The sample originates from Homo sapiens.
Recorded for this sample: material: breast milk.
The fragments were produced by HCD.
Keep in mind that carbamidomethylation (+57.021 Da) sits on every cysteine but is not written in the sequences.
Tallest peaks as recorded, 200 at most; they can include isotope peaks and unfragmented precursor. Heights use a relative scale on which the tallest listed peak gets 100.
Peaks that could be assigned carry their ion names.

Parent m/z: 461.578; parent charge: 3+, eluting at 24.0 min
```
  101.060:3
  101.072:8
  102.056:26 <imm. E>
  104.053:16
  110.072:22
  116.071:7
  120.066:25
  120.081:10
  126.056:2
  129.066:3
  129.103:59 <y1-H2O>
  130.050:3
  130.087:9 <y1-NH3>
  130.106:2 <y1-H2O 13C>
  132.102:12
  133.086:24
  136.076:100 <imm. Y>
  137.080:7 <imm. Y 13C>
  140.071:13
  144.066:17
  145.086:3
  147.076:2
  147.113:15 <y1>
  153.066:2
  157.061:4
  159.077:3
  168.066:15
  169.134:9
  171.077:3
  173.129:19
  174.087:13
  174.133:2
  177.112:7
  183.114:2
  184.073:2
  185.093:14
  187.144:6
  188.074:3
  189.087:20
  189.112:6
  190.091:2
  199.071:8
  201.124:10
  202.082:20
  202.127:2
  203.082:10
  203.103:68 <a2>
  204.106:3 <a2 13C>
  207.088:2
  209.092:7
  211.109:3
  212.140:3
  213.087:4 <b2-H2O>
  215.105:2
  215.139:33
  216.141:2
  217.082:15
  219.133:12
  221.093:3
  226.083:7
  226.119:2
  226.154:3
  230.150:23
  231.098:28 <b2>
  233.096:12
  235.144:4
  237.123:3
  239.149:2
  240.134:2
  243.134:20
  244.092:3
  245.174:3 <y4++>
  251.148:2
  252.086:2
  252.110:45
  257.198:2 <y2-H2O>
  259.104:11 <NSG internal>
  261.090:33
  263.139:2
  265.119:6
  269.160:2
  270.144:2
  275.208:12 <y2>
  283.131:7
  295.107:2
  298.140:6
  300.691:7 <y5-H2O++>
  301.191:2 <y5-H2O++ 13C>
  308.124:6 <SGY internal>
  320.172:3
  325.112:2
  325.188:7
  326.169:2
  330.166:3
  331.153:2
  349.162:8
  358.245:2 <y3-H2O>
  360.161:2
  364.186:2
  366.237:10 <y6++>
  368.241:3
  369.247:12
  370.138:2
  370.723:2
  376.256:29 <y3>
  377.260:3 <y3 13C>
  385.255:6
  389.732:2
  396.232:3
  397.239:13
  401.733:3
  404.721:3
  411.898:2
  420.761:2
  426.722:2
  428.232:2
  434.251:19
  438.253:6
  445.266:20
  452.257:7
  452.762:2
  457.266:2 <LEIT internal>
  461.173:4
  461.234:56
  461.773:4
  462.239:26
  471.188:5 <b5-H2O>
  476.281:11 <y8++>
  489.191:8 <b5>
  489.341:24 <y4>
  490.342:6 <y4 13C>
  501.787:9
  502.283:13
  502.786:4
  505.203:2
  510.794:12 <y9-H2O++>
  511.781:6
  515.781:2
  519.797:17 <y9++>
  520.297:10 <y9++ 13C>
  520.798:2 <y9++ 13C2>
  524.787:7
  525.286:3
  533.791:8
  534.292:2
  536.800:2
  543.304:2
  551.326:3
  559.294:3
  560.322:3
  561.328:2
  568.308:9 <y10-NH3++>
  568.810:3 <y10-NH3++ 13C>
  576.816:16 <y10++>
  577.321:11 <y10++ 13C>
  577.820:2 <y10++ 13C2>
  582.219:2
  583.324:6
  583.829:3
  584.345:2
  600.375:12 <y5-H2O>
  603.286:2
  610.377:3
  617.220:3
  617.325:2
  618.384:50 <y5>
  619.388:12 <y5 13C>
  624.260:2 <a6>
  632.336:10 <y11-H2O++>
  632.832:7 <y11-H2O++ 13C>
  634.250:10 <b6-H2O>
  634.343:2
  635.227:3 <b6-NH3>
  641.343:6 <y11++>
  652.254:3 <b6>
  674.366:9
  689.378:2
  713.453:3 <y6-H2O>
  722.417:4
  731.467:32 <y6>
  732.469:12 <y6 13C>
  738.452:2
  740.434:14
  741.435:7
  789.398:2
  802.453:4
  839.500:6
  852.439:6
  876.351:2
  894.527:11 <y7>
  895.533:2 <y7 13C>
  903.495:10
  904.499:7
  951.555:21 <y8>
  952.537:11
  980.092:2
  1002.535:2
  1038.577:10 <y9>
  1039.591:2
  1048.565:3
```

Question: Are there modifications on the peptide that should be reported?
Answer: The answer is no.

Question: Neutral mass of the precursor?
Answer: 1381.712 Da; that is (m/z − 1.00728) times 3.

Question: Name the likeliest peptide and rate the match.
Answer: TENSGYLEITKK
Match probability: 0.99
Competing matches: n/a

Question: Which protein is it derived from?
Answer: Bile salt-activated lipase (CEL, P19835), residues 513 to 524.

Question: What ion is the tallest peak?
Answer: Assignment for m/z 136.076: imm. Y, i.e. the immonium ion of tyrosine.

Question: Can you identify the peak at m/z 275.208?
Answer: Peak m/z 275.208 -> y2: the last 2 residues (KK), charge 1+.

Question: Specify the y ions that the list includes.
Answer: y1, y2, y3, y4, y5, y6, y7, y8, y9, y10 and y11.